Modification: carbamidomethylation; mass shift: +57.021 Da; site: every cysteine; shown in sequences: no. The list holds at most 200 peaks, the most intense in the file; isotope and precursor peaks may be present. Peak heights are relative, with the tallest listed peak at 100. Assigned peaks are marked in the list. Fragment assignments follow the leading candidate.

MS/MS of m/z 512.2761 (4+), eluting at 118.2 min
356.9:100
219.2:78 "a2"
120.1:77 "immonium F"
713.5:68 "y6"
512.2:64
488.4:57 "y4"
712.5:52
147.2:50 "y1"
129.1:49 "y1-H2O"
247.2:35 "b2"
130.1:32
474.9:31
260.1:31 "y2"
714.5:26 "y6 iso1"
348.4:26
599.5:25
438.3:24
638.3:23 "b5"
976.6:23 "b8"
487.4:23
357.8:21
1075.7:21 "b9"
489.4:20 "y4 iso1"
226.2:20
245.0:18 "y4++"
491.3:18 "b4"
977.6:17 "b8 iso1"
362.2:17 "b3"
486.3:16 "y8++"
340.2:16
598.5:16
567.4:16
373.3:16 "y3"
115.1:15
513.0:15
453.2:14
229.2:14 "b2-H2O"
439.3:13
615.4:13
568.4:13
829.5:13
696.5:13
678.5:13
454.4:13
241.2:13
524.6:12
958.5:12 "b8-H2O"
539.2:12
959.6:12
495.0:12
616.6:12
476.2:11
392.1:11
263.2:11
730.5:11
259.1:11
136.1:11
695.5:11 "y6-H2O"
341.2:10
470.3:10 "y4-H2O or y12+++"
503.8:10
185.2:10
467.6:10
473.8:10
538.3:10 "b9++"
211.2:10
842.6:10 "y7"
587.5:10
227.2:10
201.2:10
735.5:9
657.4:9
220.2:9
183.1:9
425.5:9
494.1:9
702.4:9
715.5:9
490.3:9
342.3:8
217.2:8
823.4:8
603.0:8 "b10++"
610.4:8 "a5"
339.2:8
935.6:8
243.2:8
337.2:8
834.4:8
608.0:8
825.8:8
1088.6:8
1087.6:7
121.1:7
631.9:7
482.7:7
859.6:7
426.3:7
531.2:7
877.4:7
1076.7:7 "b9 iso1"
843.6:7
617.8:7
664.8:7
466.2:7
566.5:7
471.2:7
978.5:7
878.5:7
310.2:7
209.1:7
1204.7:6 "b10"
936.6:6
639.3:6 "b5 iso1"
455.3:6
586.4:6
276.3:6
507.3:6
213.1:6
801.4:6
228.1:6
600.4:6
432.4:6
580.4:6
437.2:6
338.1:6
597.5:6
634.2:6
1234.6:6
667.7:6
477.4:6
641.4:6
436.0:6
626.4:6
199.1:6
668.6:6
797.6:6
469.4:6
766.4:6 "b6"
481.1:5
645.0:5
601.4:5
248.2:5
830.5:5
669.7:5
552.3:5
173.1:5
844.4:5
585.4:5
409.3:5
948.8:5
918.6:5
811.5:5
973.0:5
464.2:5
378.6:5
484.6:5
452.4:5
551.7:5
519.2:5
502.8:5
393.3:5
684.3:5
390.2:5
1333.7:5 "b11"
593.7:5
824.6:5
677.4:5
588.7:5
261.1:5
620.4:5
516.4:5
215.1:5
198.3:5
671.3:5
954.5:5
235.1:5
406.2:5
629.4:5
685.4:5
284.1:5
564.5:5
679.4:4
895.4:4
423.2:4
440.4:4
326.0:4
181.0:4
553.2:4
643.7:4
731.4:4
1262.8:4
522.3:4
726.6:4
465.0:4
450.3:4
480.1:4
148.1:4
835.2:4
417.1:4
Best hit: VFDEFKPLVEEPQN[Deamidated]LIK (likely) or VFDEFKPLVEEPQ[Deamidated]NLIK (long shot)
Too few site-determining ions to place the modification firmly.
Protein match: Albumin (ALB, P02768) | Location: 397-413 | Neutral mass: 2045.075 Da

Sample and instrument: The sample material stems from Homo sapiens. The sample: material: neuron-derived exosomes from blood plasma; extract: L1CAM immunocapture, S-trap tryptic digest. Proteins were digested with trypsin. Data were collected with HCD fragmentation on Orbitrap Fusion. MS2 resolution: low (0.5 m/z tolerance).